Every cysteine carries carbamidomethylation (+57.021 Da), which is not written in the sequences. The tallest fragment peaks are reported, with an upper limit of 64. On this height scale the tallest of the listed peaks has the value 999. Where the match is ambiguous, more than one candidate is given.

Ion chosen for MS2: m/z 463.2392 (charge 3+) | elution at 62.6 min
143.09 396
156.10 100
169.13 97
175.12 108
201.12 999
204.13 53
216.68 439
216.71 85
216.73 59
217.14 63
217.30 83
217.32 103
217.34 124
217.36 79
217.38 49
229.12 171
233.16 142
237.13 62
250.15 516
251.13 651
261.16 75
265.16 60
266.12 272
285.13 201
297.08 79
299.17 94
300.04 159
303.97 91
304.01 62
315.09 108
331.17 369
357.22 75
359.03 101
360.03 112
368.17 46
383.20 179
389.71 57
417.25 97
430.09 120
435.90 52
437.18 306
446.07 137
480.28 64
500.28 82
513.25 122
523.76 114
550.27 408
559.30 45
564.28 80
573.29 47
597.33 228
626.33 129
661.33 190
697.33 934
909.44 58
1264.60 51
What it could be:
#1 FHVEITPM[Oxidation]LER (prob. 0.90)
Elemental formula: C62H98N16O18S
Precursor mass error: -0.6 ppm
Explained intensity: 17%
Backbone bonds with an ion: 7 of 10
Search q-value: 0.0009
Protein match: Phosphodiesterase (pde6a, Q800E7)
Position in protein: 792-802
Measured neutral mass: 1386.696 Da
Identified fragments:
- 331.17: y5(2+)
- 597.33: y5-CH4SO
- 285.13: b2
- 661.33: y5
- 626.33: b5
- 513.25: b4
- 175.12: y1
- 417.25: y3
- 299.17: y5-CH4SO(2+)
- 564.28: y4

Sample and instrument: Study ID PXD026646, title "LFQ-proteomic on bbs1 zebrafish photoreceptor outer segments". The analysed material came from Danio rerio. The sample: material: photoreceptor outer segments (retina); genotype: bbs1 knockout; time: adult, 5 months; extract: sucrose gradient enriched outer segments. Proteins were proteolysed with trypsin. Instrument: Q Exactive HF (fragmentation by HCD).